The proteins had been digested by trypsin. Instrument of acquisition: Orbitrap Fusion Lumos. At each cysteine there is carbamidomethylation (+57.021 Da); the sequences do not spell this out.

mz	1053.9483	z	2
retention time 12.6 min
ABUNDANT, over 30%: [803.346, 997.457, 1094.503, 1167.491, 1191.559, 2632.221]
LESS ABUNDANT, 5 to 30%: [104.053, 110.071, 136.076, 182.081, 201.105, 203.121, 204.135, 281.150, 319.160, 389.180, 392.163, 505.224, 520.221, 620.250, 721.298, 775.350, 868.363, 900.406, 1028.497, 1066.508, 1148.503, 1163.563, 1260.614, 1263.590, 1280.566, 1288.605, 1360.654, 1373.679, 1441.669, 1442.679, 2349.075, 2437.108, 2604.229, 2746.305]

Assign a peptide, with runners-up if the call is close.
MPYQCFINGQFTDADDGK
Match probability: 99%
Alternatives: -

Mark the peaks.
m/z 104.05: imm(M)
m/z 136.08: imm(Y)
m/z 201.11: a2
m/z 204.14: y2
m/z 319.16: y3
m/z 389.18: int(PYQ)
m/z 392.16: b3
m/z 505.22: y5
m/z 520.22: b4
m/z 620.25: y6
m/z 721.30: y7
m/z 868.36: y8
m/z 1167.49: y11
m/z 1280.57: y12

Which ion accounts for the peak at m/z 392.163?
The peak at m/z 392.163 is assigned to b3, which represents the first 3 residues (MPY), charge 1+.

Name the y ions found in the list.
y2, y3, y5, y6, y7, y8, y11 and y12.

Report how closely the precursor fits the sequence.
The deviation from the calculated m/z of 1053.9484 is -0.1 ppm.

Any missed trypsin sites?
There are none.